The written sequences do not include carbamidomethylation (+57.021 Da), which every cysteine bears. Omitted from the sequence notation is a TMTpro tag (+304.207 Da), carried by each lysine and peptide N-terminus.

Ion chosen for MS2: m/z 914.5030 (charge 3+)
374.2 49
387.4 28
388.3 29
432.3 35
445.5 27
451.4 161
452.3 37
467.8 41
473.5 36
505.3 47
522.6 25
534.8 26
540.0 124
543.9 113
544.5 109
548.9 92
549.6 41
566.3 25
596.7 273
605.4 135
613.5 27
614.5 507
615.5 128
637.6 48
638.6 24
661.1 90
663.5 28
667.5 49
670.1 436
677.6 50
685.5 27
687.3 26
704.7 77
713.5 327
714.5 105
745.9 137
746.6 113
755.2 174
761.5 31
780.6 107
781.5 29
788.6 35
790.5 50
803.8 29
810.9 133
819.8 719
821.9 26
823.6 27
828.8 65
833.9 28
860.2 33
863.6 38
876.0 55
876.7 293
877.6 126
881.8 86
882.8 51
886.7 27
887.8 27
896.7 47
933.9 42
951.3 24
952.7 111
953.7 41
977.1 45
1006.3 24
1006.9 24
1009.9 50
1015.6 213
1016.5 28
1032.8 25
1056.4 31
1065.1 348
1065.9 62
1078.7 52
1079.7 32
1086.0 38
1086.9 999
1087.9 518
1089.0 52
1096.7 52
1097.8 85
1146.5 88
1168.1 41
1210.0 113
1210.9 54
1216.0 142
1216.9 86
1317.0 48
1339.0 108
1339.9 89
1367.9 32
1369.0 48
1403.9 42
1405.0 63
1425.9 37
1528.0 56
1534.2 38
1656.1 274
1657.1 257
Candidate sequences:
1) TFNLTAGSLESTEPIYVYK: 0.99
Modified residues: only the fixed ones | Molecular formula: C114[13C]14H199N23[15N]4O38 | Mass error: +1.9 ppm | Share of listed intensity explained: 68% | Bonds covered: 14 of 18 | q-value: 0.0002
Interpreted peaks: 451.4 -> y(1), 452.3 -> y(1) iso1, 543.9 -> y(6)^2, 596.7 -> b(9)-18^2 or y(2)-18, 605.4 -> b(9)^2, 614.5 -> y(2), 615.5 -> y(2) iso1, 661.1 -> b(10)-18^2, 667.5 -> b(3), 670.1 -> b(10)^2, 713.5 -> y(3) or b(11)^2, 755.2 -> b(12)-18^2, 780.6 -> b(4), 781.5 -> b(4) iso1, 819.8 -> b(13)-18^2, 823.6 -> y(11)^2, 876.7 -> y(4), 877.6 -> y(4) iso1, 881.8 -> b(5), 882.8 -> b(5) iso1, 952.7 -> b(6), 953.7 -> b(6) iso1, 1009.9 -> b(7), 1078.7 -> b(8)-18, 1086.9 -> y(6), 1087.9 -> y(6) iso1, 1096.7 -> b(8), 1146.5 -> b(18)^2, 1210.0 -> b(9), 1210.9 -> b(9) iso1, 1216.0 -> y(7), 1216.9 -> y(7) iso1, 1317.0 -> y(8), 1339.0 -> b(10), 1339.9 -> b(10) iso1, 1403.9 -> y(9), 1425.9 -> b(11), 1656.1 -> b(13), 1657.1 -> b(13) iso1

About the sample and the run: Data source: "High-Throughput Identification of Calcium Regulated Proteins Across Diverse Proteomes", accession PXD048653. Taxon: Homo sapiens. HEK293T lysate mixed with EGTA, CaCl2, MgCl2 or both, heated 42-62 °C, soluble fraction collected; reduced, alkylated, SP3 cleanup, LysC/trypsin digestion, TMTpro labelling, fractionation; Orbitrap Eclipse LC-MS/MS. Proteins were subjected to digestion with trypsin. Instrument: Orbitrap Eclipse; fragmentation: CID. The fragment scans are low resolution (about ±0.5 m/z).